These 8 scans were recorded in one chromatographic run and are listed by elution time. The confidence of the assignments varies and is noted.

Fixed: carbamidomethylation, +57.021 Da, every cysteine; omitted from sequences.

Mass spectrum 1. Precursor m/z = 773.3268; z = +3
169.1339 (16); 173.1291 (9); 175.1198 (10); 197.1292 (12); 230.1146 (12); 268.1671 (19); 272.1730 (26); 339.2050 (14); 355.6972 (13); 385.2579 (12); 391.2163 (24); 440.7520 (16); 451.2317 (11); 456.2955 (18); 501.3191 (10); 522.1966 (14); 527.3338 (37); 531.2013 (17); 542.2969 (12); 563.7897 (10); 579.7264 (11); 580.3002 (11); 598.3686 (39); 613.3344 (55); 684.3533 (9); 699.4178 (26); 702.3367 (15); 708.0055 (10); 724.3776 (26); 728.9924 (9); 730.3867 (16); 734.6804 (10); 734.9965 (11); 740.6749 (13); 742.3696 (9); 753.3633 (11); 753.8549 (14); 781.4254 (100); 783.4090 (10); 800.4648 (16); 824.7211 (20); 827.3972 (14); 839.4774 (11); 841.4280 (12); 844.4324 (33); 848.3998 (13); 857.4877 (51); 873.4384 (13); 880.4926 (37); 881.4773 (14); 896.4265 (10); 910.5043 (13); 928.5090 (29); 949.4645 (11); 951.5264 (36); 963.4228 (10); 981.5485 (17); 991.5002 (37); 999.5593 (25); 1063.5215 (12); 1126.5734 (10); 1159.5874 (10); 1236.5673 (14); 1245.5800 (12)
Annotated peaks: y1 = 175.12 | y4 = 501.32 | y6 = 730.39 | y7 = 844.43 | y8 = 991.50 | y10 = 1159.59 | y10++ = 580.30 | y7-NH3 = 827.40 | b8-H3PO4++ = 531.20 | b9-H3PO4++ = 579.73
Best hit: ETRHS(+79.97)WDS(+79.97)PAFNNDVVQR
Confidence in the match: 0.55
Not ruled out: ET(+79.97)RHSWDS(+79.97)PAFNNDVVQR (0.25); ET(+79.97)RHS(+79.97)WDSPAFNNDVVQR (0.10)
Measured neutral mass: 2316.959 Da

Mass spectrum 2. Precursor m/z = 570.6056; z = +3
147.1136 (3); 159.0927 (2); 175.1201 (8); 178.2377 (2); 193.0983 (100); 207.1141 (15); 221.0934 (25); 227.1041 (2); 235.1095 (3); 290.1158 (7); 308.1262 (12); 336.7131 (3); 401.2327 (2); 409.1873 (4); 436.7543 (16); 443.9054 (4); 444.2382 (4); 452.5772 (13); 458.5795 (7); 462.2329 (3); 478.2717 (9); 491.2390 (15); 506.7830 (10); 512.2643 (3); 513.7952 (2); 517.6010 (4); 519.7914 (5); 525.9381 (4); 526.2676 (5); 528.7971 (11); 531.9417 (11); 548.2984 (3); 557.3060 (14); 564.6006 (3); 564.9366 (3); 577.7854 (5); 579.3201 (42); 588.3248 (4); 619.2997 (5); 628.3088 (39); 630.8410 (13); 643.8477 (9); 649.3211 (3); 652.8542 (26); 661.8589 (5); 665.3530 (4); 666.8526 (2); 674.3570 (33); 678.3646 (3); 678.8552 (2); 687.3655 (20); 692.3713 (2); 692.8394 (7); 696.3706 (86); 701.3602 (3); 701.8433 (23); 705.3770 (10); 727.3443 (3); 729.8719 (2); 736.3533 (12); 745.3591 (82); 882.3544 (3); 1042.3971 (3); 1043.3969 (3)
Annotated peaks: y1 = 175.12 | y5++ = 336.71 | y6++ = 401.23 | y7++ = 436.75 | y9++ = 577.79 | y10++ = 628.31 | y11++ = 701.84 | y12++ = 745.36 | b2 = 221.09 | b3 = 308.13 | y8-H3PO4++ = 478.27 | y9-H3PO4++ = 528.80 | y10-H3PO4++ = 579.32 | y10-H2O++ = 619.30 | y11-H3PO4++ = 652.85 | y11-H2O++ = 692.84 | y12-H3PO4++ = 696.37 | y12-H2O++ = 736.35 | b3-H2O = 290.12 | a2 = 193.10 | parent-H2O+++ = 564.60 | int SF-CO = 207.11 | int SF = 235.11 | parent-H2O+++ 13C = 564.94
Best hit: GYSFTTT(+79.97)AEREIVR
Confidence in the match: 0.90
Not ruled out: GYSFTT(+79.97)TAEREIVR (0.10)
Error: +7.5 ppm
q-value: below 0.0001
Measured neutral mass: 1708.795 Da

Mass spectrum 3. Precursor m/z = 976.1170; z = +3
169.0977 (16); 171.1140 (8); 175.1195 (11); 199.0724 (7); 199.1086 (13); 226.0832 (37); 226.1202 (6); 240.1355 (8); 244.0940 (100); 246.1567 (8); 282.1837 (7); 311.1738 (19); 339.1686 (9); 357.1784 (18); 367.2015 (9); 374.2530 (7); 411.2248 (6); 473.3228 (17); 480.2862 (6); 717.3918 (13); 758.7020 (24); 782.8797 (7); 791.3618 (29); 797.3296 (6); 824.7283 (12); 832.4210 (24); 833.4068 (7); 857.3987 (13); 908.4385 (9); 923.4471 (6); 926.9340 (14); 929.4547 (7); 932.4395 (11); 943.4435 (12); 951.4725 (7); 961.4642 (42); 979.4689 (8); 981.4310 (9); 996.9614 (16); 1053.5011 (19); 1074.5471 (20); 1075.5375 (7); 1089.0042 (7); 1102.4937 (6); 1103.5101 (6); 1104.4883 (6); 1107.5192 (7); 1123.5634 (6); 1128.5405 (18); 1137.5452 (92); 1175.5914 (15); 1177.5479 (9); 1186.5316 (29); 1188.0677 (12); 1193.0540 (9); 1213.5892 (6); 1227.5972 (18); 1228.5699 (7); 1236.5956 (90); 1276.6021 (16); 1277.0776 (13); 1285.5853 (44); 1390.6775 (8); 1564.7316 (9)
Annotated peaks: y1 = 175.12 | y2 = 246.16 | y3 = 374.25 | y4 = 473.32 | y6 = 717.39 | y7 = 832.42 | y8 = 961.46 | y9 = 1074.55 | y10 = 1175.59 | y12 = 1390.68 | y14++ = 782.88 | y17++ = 981.43 | y19++ = 1102.49 | y21++ = 1186.53 | y23++ = 1285.59 | b2 = 244.09 | b3 = 357.18 | y17-H3PO4++ = 932.44 | y18-H3PO4++ = 996.96 | y19-H3PO4++ = 1053.50 | y21-H3PO4++ = 1137.55 | y22-H3PO4++ = 1188.07 | y23-H3PO4++ = 1236.60 | y23-NH3++ = 1277.08 | b2-H2O = 226.08 | b3-H2O = 339.17 | int PA = 169.10 | int PT-CO = 171.11 | int PT = 199.11 | int PAL = 282.18 | int PTPA = 367.20 | int PALE = 411.22 | int PTPAL = 480.29
Best hit: ENIPTPALES(+79.97)TESSNTTIEDEDVKAR
Confidence in the match: 0.75
Not ruled out: ENIPTPALEST(+79.97)ESSNTTIEDEDVKAR (0.20)
Measured neutral mass: 2925.329 Da

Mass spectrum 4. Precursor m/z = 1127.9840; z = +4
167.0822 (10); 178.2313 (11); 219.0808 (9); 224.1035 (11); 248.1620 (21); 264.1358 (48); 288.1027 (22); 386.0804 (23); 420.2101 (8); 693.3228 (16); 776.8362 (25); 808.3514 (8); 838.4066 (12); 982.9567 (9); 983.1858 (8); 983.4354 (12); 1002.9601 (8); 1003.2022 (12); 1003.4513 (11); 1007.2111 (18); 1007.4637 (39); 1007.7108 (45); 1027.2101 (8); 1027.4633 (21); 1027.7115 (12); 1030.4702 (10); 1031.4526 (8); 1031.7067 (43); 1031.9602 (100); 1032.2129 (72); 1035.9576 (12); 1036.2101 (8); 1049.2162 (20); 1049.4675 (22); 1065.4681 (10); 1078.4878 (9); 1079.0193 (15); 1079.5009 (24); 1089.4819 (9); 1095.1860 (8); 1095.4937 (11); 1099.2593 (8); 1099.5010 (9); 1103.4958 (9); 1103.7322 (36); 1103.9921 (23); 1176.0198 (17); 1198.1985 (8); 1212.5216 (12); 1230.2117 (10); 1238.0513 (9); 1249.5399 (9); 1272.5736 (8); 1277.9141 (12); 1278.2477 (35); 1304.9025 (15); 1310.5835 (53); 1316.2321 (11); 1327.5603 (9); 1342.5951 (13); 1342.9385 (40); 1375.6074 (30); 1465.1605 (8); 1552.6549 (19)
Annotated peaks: y2 = 248.16 | y4 = 420.21 | y6 = 693.32 | y7 = 808.35 | y9 = 1065.47 | y10 = 1212.52 | y11 = 1327.56 | y13 = 1552.65 | y13++ = 776.84 | y20++ = 1176.02 | y32+++ = 1230.21 | y34+++ = 1278.25 | y35+++ = 1310.58 | y36+++ = 1342.94 | y37++++ = 1031.71 | b2 = 219.08 | b3 = 386.08 | y25-H3PO4++ = 1465.16 | b3-H3PO4 = 288.10 | parent-H3PO4++++ = 1103.50 | y37++++ 13C = 1031.96 | y37++++ 13C2 = 1032.21
Best hit: M(+15.99)AS(+79.97)PPPSGPPSAAHTPFHQS(+79.97)PVEEKSEPQDFQEDSWGDTK
Confidence in the match: 0.55
Not ruled out: M(+15.99)AS(+79.97)PPPSGPPSAAHT(+79.97)PFHQSPVEEKSEPQDFQEDSWGDTK (0.15); M(+15.99)AS(+79.97)PPPS(+79.97)GPPSAAHTPFHQSPVEEKSEPQDFQEDSWGDTK (0.10); M(+15.99)AS(+79.97)PPPSGPPS(+79.97)AAHTPFHQSPVEEKSEPQDFQEDSWGDTK (0.05); something unlisted (0.15)
Measured neutral mass: 4507.907 Da

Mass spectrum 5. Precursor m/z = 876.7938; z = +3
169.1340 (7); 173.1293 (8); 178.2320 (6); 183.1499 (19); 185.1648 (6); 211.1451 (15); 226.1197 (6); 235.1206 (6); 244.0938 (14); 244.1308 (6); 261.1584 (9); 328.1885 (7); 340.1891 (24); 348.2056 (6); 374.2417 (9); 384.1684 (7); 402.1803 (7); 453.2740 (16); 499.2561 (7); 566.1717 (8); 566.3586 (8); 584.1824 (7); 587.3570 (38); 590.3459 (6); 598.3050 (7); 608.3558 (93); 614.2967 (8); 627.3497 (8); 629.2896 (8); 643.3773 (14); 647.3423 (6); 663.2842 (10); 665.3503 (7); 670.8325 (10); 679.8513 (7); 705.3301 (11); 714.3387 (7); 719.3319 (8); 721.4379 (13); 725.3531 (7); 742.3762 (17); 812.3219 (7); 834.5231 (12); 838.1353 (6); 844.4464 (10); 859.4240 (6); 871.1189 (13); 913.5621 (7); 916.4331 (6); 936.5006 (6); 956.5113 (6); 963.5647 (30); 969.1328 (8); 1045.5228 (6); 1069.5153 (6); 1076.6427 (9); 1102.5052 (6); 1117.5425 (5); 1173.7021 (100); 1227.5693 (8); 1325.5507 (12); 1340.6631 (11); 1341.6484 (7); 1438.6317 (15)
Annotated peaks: y2 = 261.16 | y3 = 374.24 | y5 = 608.36 | y6 = 721.44 | y7 = 834.52 | y8 = 963.56 | y9 = 1076.64 | y10 = 1173.70 | y10++ = 587.36 | y2-NH3 = 244.13 | b4-H3PO4 = 402.18 | b5-NH3 = 584.18 | b12-NH3 = 1325.55 | b12-NH3++ = 663.28 | b13-NH3 = 1438.63 | b13-H2O++ = 719.33 | parent-NH3+++ = 871.12 | int IP-CO = 183.15 | int IP = 211.15 | int PH = 235.12 | int PIE = 340.19 | int IPH = 348.21 | int IPIE = 453.27 | int PSSNI = 499.26 | int PIELI = 566.36
Best hit: QGS(+79.97)FTIDKPSSNIPIELIPHINK
Confidence in the match: 0.60
Not ruled out: QGSFT(+79.97)IDKPSSNIPIELIPHINK (0.20); QGSFTIDKPS(+79.97)SNIPIELIPHINK (0.05); QGSFTIDKPSS(+79.97)NIPIELIPHINK (0.05)
Measured neutral mass: 2627.360 Da

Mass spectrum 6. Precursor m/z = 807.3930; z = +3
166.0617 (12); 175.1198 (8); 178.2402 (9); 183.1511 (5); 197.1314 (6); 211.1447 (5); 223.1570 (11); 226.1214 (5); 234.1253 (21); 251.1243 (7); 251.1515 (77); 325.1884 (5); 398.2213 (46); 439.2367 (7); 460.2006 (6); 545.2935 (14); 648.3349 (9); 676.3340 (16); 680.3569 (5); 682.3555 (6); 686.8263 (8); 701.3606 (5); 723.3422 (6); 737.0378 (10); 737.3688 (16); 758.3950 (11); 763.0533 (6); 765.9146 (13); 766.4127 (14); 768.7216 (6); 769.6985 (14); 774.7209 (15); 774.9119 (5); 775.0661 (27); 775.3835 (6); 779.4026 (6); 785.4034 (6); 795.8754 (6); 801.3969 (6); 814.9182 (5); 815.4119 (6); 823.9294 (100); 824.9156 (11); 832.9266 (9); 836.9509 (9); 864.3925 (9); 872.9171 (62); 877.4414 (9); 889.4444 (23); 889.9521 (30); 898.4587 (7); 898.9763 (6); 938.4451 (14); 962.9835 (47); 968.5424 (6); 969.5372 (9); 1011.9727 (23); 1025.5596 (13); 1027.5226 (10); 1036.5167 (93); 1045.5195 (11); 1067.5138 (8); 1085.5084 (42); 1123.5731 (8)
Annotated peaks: y1 = 175.12 | y11++ = 686.83 | y13++ = 795.88 | y15++ = 872.92 | y16++ = 938.45 | y17++ = 1011.97 | y18++ = 1085.51 | y19+++ = 769.70 | b2 = 251.15 | b3 = 398.22 | b4 = 545.29 | b5 = 676.33 | b12++ = 680.36 | y15-H3PO4++ = 823.93 | y16-H3PO4++ = 889.44 | y17-H3PO4++ = 962.98 | y18-H3PO4++ = 1036.52 | a2 = 223.16 | a5 = 648.33 | int PL-CO = 183.15 | int PL = 211.14 | y16-H3PO4++ 13C = 889.95
Best hit: LHFFMPGFAPLTSRGS(+79.97)QQYR
Confidence in the match: 0.40
Not ruled out: LHFFMPGFAPLTS(+79.97)RGSQQYR (0.40); LHFFMPGFAPLT(+79.97)SRGSQQYR (0.10)
Measured neutral mass: 2419.157 Da

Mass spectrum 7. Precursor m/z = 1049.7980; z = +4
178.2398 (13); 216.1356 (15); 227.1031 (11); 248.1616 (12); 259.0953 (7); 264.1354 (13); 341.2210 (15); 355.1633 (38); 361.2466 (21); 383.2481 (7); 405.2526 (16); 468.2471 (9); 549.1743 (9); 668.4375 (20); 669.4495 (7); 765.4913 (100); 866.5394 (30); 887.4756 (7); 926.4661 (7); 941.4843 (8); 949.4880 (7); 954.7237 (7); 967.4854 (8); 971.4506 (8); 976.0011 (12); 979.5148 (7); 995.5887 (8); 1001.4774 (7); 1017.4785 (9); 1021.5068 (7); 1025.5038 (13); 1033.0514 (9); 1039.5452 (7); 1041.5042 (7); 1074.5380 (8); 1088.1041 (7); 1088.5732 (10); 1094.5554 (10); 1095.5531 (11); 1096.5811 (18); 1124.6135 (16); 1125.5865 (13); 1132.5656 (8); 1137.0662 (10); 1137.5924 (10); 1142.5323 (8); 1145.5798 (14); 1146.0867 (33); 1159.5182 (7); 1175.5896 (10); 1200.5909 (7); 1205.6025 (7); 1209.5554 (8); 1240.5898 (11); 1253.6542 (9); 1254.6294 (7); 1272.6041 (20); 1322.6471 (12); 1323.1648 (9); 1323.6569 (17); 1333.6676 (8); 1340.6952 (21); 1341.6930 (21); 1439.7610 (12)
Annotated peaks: y2 = 248.16 | y3 = 361.25 | y6 = 668.44 | y7 = 765.49 | y7++ = 383.25 | y8 = 866.54 | y9 = 995.59 | y10 = 1124.61 | y11 = 1253.65 | y12 = 1340.70 | y13 = 1439.76 | b21++ = 1145.58 | b24++ = 1322.65 | y12-NH3 = 1323.66 | b5-H2O = 549.17 | b21-H3PO4++ = 1096.58 | b21-NH3++ = 1137.07 | int PE = 227.10 | int EE = 259.10 | int VLQ = 341.22 | int QPE = 355.16 | int PPPL = 405.25 | int LQPE = 468.25 | b21++ 13C = 1146.09 | y12 13C = 1341.69
Best hit: SQS(+79.97)PSPPPLPEDLEKAPVVLQPEQIVSEEETPPPLLTK
Confidence in the match: 0.50
Not ruled out: SQSPS(+79.97)PPPLPEDLEKAPVVLQPEQIVSEEETPPPLLTK (0.30); S(+79.97)QSPSPPPLPEDLEKAPVVLQPEQIVSEEETPPPLLTK (0.10)
Measured neutral mass: 4195.163 Da

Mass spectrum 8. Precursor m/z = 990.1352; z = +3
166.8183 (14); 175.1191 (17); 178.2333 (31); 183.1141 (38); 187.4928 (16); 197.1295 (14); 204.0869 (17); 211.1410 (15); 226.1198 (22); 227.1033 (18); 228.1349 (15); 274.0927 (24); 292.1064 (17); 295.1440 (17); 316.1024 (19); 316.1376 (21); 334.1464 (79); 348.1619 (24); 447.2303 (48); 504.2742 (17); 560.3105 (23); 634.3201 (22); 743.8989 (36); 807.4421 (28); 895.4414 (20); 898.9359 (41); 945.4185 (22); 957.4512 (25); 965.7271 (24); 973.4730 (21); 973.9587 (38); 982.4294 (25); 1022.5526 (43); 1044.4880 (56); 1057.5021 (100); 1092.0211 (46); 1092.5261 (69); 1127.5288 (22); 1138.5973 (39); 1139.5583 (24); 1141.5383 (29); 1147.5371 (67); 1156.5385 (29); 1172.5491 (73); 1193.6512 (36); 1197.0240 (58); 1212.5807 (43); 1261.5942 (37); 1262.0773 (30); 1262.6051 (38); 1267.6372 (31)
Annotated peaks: y6 = 807.44 | y9 = 1138.60 | y10 = 1267.64 | y10++ = 634.32 | y15++ = 973.47 | y17++ = 1057.50 | y20++ = 1261.59 | b3 = 334.15 | b4 = 447.23 | b5 = 560.31 | y18-H3PO4++ = 1092.02 | y20-H3PO4++ = 1212.58 | b3-H2O = 316.14 | parent-H3PO4+++ = 957.45 | int SM(+15.99)I = 348.16 | y18-H3PO4++ 13C = 1092.53
Best hit: VSM(+15.99)ILQS(+79.97)PAFCEELESMIQEQFKK
Confidence in the match: 0.90
Not ruled out: none close
Error: +12.4 ppm
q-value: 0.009
Measured neutral mass: 2967.384 Da

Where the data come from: The sample was prepared from Mus musculus. Conditions of this sample: strain: C57; material: sensorimotor cortex homogenate; treatment: alpha-synuclein preformed fibrils; time: 3 months post-injection; extract: phosphopeptide enrichment (PolyMAC). Proteolytic enzyme: trypsin. Tandem mass spectra were obtained on Orbitrap Fusion Lumos by means of HCD fragmentation.